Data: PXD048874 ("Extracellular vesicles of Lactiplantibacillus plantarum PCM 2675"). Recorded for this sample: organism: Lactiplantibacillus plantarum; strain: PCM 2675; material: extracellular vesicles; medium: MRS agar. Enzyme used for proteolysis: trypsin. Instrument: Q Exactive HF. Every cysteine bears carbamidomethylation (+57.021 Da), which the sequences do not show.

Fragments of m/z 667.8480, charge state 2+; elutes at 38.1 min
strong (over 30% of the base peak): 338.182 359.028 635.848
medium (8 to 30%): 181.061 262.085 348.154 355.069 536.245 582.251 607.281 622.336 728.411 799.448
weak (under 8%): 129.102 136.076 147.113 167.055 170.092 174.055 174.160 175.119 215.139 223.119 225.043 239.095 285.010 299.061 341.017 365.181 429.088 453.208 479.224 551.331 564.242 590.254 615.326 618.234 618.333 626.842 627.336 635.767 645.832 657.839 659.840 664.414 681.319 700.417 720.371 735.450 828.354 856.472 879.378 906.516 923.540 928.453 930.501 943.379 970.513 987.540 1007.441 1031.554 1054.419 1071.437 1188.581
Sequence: M[Oxidation]RTPIIAGNW[Dioxidation]K
Confidence: high, 90%
Modified residues: oxidation on M1 and dioxidation on W10; Theoretical neutral mass: 1333.6813 Da; Error: +0.1 ppm; Explained intensity: 47%; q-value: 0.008; Order taken from the database: M1-R2, P4-I5
Ion assignments:
mz,ion
129.102,y1-H2O
147.113,y1
348.154,y2-NH3
365.181,y2
479.224,y3
536.245,y4
551.331,b5-CH4SO
590.254,y5-NH3
607.281,y5
615.326,b5
635.848,prec-CH4SO 2+
664.414,b6-CH4SO
700.417,a6
720.371,y6
728.411,b6
735.450,b7-CH4SO
799.448,b7
856.472,b8
906.516,b9-CH4SO
930.501,y8
970.513,b9
1031.554,y9
1188.581,b10